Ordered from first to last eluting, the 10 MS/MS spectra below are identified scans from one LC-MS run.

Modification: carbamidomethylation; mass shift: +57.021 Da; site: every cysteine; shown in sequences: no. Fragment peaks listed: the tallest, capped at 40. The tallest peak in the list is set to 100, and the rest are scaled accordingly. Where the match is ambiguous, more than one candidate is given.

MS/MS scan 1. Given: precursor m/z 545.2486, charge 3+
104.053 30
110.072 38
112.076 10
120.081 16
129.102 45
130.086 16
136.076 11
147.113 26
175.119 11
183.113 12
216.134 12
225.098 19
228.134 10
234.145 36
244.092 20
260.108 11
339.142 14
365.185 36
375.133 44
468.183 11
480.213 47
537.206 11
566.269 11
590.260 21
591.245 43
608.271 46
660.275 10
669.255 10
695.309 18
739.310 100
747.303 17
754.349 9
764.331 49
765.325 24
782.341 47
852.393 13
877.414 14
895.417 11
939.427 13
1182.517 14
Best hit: LNSHNESIMQDMSK
Estimated confidence: secure, 99%
Mass error: +0.2 ppm | Protein match: MotA/TolQ/ExbB proton channel domain-containing protein (HCBAA847_1200, A0AAI8MNA7)
Peak labels: 739.310 y6, 764.331 b7-18, 782.341 b7, 480.213 y4, 608.271 y5, 129.102 y1-18, 375.133 int. MQD, 591.245 y5-17, 110.072 Imm-H, 234.145 y2, 365.185 y3, 104.053 Imm-M, 147.113 y1, 590.260 y5-18, 244.092 int. NE, 225.098 int. SH, 695.309 b6, 130.086 y1-17, 877.414 b8-18, 339.142 int. NSH, 1182.517 y10, 852.393 y7, 939.427 y8, 216.134 y2-18, 260.108 int. MQ, 566.269 b5, 468.183 int. SHNE, 228.134 b2, 754.349 a7

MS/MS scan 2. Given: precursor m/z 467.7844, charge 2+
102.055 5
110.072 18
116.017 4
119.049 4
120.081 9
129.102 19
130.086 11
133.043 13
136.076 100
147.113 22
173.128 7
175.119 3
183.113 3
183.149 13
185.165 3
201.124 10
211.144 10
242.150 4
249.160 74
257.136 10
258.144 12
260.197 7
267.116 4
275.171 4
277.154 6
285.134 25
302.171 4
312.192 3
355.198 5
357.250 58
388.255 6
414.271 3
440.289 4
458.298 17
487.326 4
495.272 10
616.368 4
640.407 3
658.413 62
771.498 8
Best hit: YISITPIK
Estimated confidence: secure, 99%
Mass error: +0.8 ppm | Protein match: 5'-nucleotidase SurE (surE, A0AAI8MLN5)
Peak labels: 136.076 Imm-Y, 249.160 a2, 658.413 y6, 357.250 y3, 147.113 y1, 129.102 y1-18, 458.298 y4, 183.149 int. PI-28, 130.086 y1-17, 211.144 int. PI, 201.124 int. IS, 771.498 y7, 173.128 int. IS-28, 260.197 y2, 277.154 b2, 302.171 int. SIT, 440.289 y4-18, 640.407 y6-18, 183.113 int. IS-18, 312.192 int. ITP
Probably mixed in: HFPLCEEVLQK, 3+, precursor 467.24. Ions: 275.171 y2, 285.134 b2, 388.255 y3, 487.326 y4, 495.272 b4, 616.368 y5

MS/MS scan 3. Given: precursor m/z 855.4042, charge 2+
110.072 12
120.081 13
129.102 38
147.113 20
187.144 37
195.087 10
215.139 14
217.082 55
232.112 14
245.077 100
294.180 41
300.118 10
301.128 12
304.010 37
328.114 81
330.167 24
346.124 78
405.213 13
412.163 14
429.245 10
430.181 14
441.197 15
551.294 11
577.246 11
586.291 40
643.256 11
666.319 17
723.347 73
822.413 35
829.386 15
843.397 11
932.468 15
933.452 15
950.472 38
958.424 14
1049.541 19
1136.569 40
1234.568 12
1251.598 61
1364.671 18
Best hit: DETLDSVQVHYEFK
Estimated confidence: secure, 99%
Mass error: -0.3 ppm | Protein match: DNA-directed RNA polymerase subunit alpha (rpoA, A0AAI8QGM9)
Peak labels: 245.077 b2, 328.114 b3-18, 346.124 b3, 723.347 y5, 1251.598 y10, 217.082 a2, 294.180 y2, 1136.569 y9, 586.291 y4, 950.472 y7, 129.102 y1-18, 187.144 int. TL-28, 822.413 y6, 330.167 int. TLD, 147.113 y1, 1049.541 y8, 1364.671 y11, 441.197 b4-18, 933.452 y7-17, 932.468 y7-18, 215.139 int. TL, 120.081 Imm-F, 405.213 y3-18, 110.072 Imm-H, 1234.568 y10-17, 301.128 int. HY, 643.256 b6-18

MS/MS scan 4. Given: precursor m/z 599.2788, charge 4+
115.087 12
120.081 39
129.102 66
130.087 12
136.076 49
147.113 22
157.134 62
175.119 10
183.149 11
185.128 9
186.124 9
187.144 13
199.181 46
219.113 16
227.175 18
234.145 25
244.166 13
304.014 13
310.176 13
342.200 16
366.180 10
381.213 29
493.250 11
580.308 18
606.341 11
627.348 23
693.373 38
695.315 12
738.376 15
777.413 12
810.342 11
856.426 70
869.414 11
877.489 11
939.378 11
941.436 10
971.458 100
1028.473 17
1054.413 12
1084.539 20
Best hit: AIEDFRFEDDKSGYYFTYK
Estimated confidence: probable, 90%
Mass error: +0.4 ppm
Peak labels: 129.102 y1-18, 157.134 a2, 136.076 Imm-Y, 120.081 Imm-F, 147.113 y1, 1028.473 y8, 310.176 y2, 130.087 y1-17, 941.436 y7, 185.128 b2
Probably mixed in: ILDYSINFGR, 2+, precursor 599.32. Ions: 175.119 y1, 227.175 b2, 342.200 b3, 493.250 y4, 856.426 y7, 971.458 y8, 1084.539 y9

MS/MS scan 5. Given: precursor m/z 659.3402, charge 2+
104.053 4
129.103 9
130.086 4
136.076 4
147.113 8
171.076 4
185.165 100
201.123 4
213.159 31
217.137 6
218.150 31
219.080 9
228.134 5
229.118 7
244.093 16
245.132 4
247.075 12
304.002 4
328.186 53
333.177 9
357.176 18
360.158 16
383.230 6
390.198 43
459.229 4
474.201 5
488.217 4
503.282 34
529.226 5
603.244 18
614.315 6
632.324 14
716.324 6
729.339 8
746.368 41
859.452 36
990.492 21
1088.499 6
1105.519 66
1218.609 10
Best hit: VLDMLNEIGDAK
Estimated confidence: secure, 99%
Mass error: +0.9 ppm | Protein match: Citrate synthase (gltA, A0AAI8ML63)
Peak labels: 185.165 a2, 1105.519 y10, 328.186 b3, 390.198 y4, 746.368 y7, 859.452 y8, 503.282 y5, 218.150 y2, 213.159 b2, 990.492 y9, 357.176 int. LNE, 360.158 int. LDM, 244.093 int. NE, 632.324 y6, 247.075 int. DM, 1218.609 y11, 333.177 y3, 129.103 y1-18, 219.080 int. DM-28, 147.113 y1, 729.339 y7-17, 229.118 int. LD, 1088.499 y10-17, 614.315 y6-18, 217.137 int. ML-28, 228.134 int. LN, 474.201 int. DMLN, 488.217 int. MLNE, 201.123 y2-17, 104.053 Imm-M, 245.132 int. ML, 459.229 b4, 130.086 y1-17

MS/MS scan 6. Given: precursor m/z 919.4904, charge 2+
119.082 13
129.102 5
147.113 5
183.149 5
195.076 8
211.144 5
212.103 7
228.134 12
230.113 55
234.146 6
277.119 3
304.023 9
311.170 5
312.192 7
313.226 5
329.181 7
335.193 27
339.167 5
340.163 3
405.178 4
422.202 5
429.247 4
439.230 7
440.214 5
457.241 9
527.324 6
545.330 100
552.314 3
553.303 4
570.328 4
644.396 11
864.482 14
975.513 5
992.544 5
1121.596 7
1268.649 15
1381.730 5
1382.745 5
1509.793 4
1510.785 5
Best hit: TQVGAIFEQGYVPITSK
Estimated confidence: secure, 99%
Mass error: +2.2 ppm | Protein match: Outer membrane protein assembly factor BamA (yaeT, A0AAI8MKR9)
Peak labels: 545.330 y5, 230.113 b2, 335.193 y3, 1268.649 y11, 864.482 y8, 228.134 int. QV, 644.396 y6, 457.241 b5, 312.192 int. PIT, 329.181 b3, 212.103 b2-18, 1121.596 y10, 439.230 b5-18, 234.146 y2, 527.324 y5-18, 992.544 y9, 147.113 y1, 183.149 int. PI-28, 440.214 b5-17, 1510.785 y14 M+1, 129.102 y1-18, 311.170 b3-18, 211.144 int. PI, 1382.745 y12 M+1, 975.513 y9-17, 1381.730 y12, 570.328 b6, 405.178 int. FEQ, 429.247 a5, 553.303 b6-17, 1509.793 y14, 277.119 int. FE, 552.314 b6-18

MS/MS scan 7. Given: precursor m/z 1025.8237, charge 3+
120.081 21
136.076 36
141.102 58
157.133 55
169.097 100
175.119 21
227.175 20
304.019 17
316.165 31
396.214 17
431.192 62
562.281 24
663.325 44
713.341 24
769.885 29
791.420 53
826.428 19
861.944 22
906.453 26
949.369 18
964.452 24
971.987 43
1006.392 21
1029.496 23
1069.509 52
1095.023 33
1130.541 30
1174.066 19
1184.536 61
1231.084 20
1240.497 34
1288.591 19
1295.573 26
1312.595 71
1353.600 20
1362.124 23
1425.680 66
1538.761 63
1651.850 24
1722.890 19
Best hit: AIPAFDNSAMDGYAILLQDYDKTCINR
Estimated confidence: secure, 99%
Mass error: +0.5 ppm | Protein match: Molybdopterin molybdenumtransferase (moeA_2, A0AAI8MNR8)
Peak labels: 169.097 int. PA, 1312.595 y10, 1425.680 y11, 1538.761 y12, 431.192 int. PAFD, 1184.536 y9, 141.102 int. PA-28, 157.133 a2, 791.420 y6, 1069.509 y8, 663.325 y5, 971.987 y16^2, 136.076 Imm-Y, 1095.023 y18^2, 316.165 int. PAF, 1130.541 y19^2, 769.885 y12^2, 906.453 y7, 1295.573 y10-17, 562.281 y4, 713.341 y11^2, 1651.850 y13, 964.452 y25^3, 1362.124 y23^2, 1029.496 y17^2, 861.944 y14^2, 175.119 y1, 120.081 Imm-F, 1231.084 y21^2, 227.175 int. IL, 1288.591 y22^2, 1722.890 y14, 1174.066 y20^2, 826.428 y13^2, 396.214 y6^2

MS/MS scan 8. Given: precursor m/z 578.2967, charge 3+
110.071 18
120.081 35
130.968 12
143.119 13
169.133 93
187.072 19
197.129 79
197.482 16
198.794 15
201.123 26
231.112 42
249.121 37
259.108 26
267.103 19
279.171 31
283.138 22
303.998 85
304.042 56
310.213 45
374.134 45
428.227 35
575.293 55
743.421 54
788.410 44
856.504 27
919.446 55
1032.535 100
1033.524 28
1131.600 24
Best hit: EFDIPVLMNVFGSHK
Estimated confidence: probable, 90%
Mass error: +1.6 ppm | Protein match: 3-octaprenyl-4-hydroxybenzoate decarboxylase (yigC, A0AAI8MNU3)
Peak labels: 1032.535 y9, 169.133 int. PV-28, 197.129 int. PV, 575.293 y5, 919.446 y8, 310.213 int. IPV, 374.134 b3-18, 788.410 y7, 249.121 a2, 120.081 Imm-F, 428.227 y4, 259.108 b2-18, 1131.600 y10, 110.071 Imm-H

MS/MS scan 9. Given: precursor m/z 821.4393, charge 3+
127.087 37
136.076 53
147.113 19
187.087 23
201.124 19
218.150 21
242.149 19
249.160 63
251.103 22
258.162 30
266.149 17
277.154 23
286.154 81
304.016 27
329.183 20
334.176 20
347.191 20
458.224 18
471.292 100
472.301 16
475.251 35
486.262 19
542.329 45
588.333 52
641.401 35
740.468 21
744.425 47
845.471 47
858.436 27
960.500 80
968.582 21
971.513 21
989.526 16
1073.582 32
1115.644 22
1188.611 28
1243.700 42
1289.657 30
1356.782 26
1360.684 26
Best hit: LYGASTPVSIIATDIDTGVLQEAK
Estimated confidence: secure, 99%
Mass error: +0.4 ppm | Protein match: protein-glutamate O-methyltransferase (cheR, A0AAI8QHC2)
Peak labels: 286.154 y5-17^2, 960.500 y9, 249.160 a2, 136.076 Imm-Y, 588.333 y5, 845.471 y8, 744.425 y7, 475.251 y4, 1073.582 y10, 1289.657 y12, 1188.611 y11, 858.436 b9-18, 1360.684 y13, 277.154 b2, 971.513 b10-18, 218.150 y2, 334.176 b3, 347.191 y3, 329.183 y3-18, 242.149 int. LQ, 147.113 y1, 201.124 y2-17, 458.224 y4-17, 989.526 b10
Probably mixed in: VWLGAFDLVVAPQVK, 2+, precursor 821.47. Ions: 471.292 y4, 542.329 y5, 641.401 y6, 740.468 y7, 968.582 y9, 1115.644 y10, 1243.700 y12, 1356.782 y13

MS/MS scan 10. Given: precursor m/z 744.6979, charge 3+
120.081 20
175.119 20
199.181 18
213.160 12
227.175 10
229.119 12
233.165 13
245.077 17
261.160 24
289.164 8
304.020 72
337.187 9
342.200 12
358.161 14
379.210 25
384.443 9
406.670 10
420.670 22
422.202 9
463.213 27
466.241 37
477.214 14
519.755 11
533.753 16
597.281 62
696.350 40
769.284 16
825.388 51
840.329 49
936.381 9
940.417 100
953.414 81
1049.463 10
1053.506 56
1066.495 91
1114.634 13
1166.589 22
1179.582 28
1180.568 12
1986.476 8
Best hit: LCDEHNALLIIDEVMSGFR
Estimated confidence: secure, 98%
Mass error: +0.2 ppm | Protein match: Glutamate-1-semialdehyde 2,1-aminomutase (hemL, A0AAI8MPN9)
Peak labels: 940.417 y8, 1066.495 b9, 953.414 b8, 597.281 y5, 1053.506 y9, 825.388 y7, 840.329 b7, 696.350 y6, 466.241 y4, 1179.582 b10, 379.210 y3, 420.670 b7^2, 1166.589 y10, 175.119 y1, 120.081 Imm-F, 199.181 int. LL-28, 245.077 int. DE, 533.753 b9^2, 358.161 int. IDE, 477.214 b8^2, 342.200 int. IID, 229.119 int. ID, 227.175 int. LL, 1049.463 b9-17, 936.381 b8-17

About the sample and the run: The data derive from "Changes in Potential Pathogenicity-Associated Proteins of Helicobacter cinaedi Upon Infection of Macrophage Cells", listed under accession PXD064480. Sample origin: Helicobacter cinaedi CCUG 18818 = ATCC BAA-847. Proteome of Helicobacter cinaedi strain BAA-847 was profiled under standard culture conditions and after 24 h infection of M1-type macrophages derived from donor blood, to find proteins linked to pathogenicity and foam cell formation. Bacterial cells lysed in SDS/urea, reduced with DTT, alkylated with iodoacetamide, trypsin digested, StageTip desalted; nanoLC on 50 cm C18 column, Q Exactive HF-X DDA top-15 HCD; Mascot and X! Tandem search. Experimental condition: strain: ATCC BAA-847. The proteins were cleaved with trypsin.